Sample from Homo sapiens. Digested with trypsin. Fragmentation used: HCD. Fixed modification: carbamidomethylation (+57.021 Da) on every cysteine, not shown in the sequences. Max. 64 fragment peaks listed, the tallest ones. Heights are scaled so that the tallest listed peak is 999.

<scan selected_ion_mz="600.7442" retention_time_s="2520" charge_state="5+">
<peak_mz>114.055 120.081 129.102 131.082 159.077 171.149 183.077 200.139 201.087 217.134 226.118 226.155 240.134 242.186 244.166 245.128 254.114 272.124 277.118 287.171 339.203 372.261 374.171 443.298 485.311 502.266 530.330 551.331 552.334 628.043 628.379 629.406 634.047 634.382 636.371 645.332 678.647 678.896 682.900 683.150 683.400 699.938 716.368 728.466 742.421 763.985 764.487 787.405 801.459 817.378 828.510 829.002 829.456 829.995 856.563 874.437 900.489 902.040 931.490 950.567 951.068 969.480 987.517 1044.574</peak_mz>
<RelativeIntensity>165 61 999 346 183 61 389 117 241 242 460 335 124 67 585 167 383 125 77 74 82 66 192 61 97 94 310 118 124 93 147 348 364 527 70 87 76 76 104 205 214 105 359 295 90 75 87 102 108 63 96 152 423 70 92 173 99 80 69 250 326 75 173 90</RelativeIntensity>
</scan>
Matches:
#1 [+42.0106]-ASASSSRAGVALPFEKSQLTLKVVSAKPK: 99%
Mods: acetylation on the N-terminus
Elemental formula: C133H227N37O41
Monoisotopic mass: 2998.6815 Da
Error: +1.0 ppm
Matched intensity: 54%
Bonds covered: 15 of 28
Species: Homo sapiens
Measured neutral mass: 2998.685 Da
Residues whose order the peaks leave open: S4-G9, V10-L12, S17-L21, P28-K29
Identified fragments:
y2	244.166
y3	372.261
y4	443.298
y5	530.330
y7	728.466
y8	856.563
y13 2+	699.938
y14 2+	763.985
y15 2+	828.510
y16 2+	902.040
y17 2+	950.567
y17 3+	634.047
b1	114.055
b2	201.087
b3	272.124
b9	817.378
y1-H2O	129.102
y2-H2O	226.155
b2-H2O	183.077
b3-H2O	254.114
b11-H2O	969.480
int(SAK)	287.171
int(PFE)	374.171
int(PFEK)	502.266
F immonium	120.081
y17 3+ isotope	634.382
y14 2+ isotope	764.487
y17 2+ isotope	951.068